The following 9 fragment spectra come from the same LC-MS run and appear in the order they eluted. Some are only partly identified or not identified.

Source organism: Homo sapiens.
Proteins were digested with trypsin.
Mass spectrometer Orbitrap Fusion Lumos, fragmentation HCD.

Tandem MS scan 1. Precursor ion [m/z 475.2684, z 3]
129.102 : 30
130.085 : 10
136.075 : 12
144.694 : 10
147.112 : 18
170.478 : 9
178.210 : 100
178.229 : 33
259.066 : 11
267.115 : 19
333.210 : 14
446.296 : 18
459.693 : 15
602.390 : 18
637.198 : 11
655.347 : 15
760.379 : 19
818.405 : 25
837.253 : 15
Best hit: KSYK[+114.0429]NSGVISVK (prob. 0.45); or K[+114.0429]SYKNSGVISVK (prob. 0.45)
Localization is not certain.
Neutral mass: 1422.783 Da
Interpreted peaks for the leading candidate: y1-H2O = 129.102, y1-NH3 = 130.085, imm(Y) = 136.075, y1 = 147.112, y3 = 333.210, y4 = 446.296, y6 = 602.390

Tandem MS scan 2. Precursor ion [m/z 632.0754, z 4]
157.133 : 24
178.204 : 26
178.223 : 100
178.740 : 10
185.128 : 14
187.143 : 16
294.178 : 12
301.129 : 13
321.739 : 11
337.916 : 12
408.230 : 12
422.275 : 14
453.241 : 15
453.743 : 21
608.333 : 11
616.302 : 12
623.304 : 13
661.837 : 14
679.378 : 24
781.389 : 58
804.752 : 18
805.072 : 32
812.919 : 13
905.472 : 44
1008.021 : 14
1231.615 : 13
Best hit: LALKYHPDK[+114.0429]NPDNPEAADKFK (prob. 0.45); or LALK[+114.0429]YHPDKNPDNPEAADKFK (prob. 0.45)
Localization is not certain.
Neutral mass: 2524.272 Da
Interpreted peaks for the leading candidate: a2 = 157.133, b2 = 185.128, y2 = 294.178, y3 = 422.275, y8++ = 453.241, y5 = 608.333, y11++ = 616.302, y6 = 679.378, y20+++ = 804.752, y8 = 905.472, y11 = 1231.615

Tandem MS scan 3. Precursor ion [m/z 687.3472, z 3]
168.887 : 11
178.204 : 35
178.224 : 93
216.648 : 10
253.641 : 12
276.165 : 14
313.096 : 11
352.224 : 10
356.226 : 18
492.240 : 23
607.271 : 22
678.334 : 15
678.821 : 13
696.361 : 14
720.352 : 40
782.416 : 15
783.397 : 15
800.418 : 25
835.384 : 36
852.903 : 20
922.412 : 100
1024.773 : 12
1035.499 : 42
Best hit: KINPENSK[+114.0429]LSDLDSETR (prob. 0.98)
Molecular formula: C84H142N26O34; Intensity explained: 57%; Backbone bonds with an ion: 10 of 16; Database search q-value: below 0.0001; Neutral mass: 2059.020 Da; Order not fixed by the main ion series: K1-N3, P4-N6, S14-E15, T16-R17
Interpreted peaks: y2 = 276.165, b3 = 356.226, y4 = 492.240, y5 = 607.271, b6 = 696.361, y6 = 720.352, b7 = 783.397, y7 = 835.384, y14++ = 852.903, y8 = 922.412, y9 = 1035.499

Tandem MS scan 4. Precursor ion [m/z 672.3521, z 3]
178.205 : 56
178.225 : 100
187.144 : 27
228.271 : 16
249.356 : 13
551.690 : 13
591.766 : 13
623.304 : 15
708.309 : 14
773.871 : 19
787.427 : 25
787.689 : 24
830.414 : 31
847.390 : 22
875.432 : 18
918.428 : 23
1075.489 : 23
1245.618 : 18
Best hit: K[+114.0429]ILDSVGIEADDDRLNK (prob. 0.90)
Molecular formula: C84H143N25O32; Intensity explained: 26%; Backbone bonds with an ion: 5 of 16; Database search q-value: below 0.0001; Neutral mass: 2014.034 Da; Order not fixed by the main ion series: K1-I2, D4-V6, G7-I8, E9-A10, D11-K17
Interpreted peaks: y11++ = 623.304, y14++ = 773.871, y15++ = 830.414, y7 = 875.432, y9 = 1075.489, y11 = 1245.618

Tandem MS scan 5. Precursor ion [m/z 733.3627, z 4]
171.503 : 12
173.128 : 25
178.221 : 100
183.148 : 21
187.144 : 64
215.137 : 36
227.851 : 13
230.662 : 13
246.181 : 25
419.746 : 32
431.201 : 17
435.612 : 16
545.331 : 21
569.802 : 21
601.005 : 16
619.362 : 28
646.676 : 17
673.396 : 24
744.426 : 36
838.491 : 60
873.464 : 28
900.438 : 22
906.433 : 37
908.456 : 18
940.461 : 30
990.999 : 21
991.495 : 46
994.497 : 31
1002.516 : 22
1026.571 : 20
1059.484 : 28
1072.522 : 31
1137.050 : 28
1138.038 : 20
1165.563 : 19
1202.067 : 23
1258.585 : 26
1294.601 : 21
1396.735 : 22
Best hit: LTSLNEEYTK[+114.0429]NKTEYEEAQDAIVK (prob. 0.65); or LTSLNEEYTKNK[+114.0429]TEYEEAQDAIVK (prob. 0.35)
Localization is not certain.
Neutral mass: 2929.422 Da
Interpreted peaks for the leading candidate: a2 = 187.144, b2 = 215.137, y2 = 246.181, y5 = 545.331, y6 = 673.396, y7 = 744.426, y8 = 873.464, y15++ = 940.461, y16++ = 990.999, y16++ isotope = 991.495, y9 = 1002.516, y17++ = 1072.522, y18++ = 1137.050, y10 = 1165.563, y20++ = 1258.585, y11 = 1294.601

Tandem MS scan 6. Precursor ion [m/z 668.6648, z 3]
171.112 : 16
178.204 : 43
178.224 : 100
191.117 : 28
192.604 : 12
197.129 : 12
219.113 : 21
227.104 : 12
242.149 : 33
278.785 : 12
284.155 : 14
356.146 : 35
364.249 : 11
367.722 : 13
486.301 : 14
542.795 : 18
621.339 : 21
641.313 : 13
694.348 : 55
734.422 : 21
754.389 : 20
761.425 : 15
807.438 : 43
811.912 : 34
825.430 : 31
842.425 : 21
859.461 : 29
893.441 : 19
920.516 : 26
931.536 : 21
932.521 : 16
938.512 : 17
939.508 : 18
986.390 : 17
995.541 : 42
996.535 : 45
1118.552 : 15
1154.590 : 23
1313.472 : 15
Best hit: AFYPEEISSM[+15.9949]VLTK[+114.0429]MK (prob. 0.60); or AFYPEEISSM[+15.9949]VLTKMK[+114.0429] (prob. 0.25)
Localization is not certain.
Neutral mass: 2002.973 Da
Interpreted peaks for the leading candidate: a2 = 191.117, b2 = 219.113, int PEE = 356.146, y4 = 621.339, y5 = 734.422, y13++ = 811.912, y14++ = 893.441, y9 = 1154.590

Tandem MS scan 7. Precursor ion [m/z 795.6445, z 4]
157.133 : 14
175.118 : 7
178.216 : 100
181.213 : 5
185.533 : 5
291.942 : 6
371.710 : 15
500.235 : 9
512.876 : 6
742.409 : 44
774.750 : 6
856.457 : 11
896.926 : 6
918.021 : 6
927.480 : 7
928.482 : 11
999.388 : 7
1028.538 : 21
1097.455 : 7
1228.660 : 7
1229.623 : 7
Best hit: AIEEGIPAFTC[+57.0215]EEYVK[+114.0429]SLTANPELIDR (prob. 0.90)
Molecular formula: C139H219N35O48S; Intensity explained: 48%; Backbone bonds with an ion: 8 of 26; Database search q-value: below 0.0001; Neutral mass: 3178.549 Da; Order not fixed by the main ion series: A1-G5, I6-F9, T10-K16, S17-L18, P22-D26
Interpreted peaks: a2 = 157.133, y1 = 175.118, y6++ = 371.710, b5 = 500.235, y6 = 742.409, y7 = 856.457, y8 = 927.480, b9 = 928.482, y9 = 1028.538, y11 = 1228.660

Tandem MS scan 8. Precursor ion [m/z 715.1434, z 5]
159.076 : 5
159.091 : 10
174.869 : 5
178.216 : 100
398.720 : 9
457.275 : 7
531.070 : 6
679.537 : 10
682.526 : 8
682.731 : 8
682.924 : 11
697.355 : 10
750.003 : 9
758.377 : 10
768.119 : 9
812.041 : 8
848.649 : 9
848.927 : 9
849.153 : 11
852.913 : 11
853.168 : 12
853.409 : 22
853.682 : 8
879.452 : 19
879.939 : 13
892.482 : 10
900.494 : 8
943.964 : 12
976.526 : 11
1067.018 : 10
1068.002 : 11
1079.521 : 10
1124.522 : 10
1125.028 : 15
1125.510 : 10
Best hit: YPIEHGIITNWDDMEK[+114.0429]IWHHTFYNELR (prob. 0.90)
Molecular formula: C164H231N43O46S; Intensity explained: 29%; Backbone bonds with an ion: 8 of 26; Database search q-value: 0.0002; Neutral mass: 3570.681 Da; Order not fixed by the main ion series: P2-N10, D13-M14, I17-H19, H20-R27
Interpreted peaks: imm(W) = 159.091, y26^5 = 682.526, y26^5 isotope = 682.731, y16+++ = 750.003, y11++ = 758.377, y17+++ = 812.041, y12++ = 879.452, y13++ = 943.964, y15++ = 1067.018, y8 = 1079.521, y16++ = 1124.522, y16++ isotope = 1125.028

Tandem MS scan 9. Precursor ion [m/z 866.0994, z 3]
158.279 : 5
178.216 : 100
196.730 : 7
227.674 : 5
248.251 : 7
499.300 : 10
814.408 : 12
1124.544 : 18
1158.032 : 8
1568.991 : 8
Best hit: GK[+114.0429]ELDSNPFASLVFYWEPLNR (prob. 0.60)
Neutral mass: 2595.276 Da
Interpreted peaks: y4 = 499.300, y6 = 814.408, y8 = 1124.544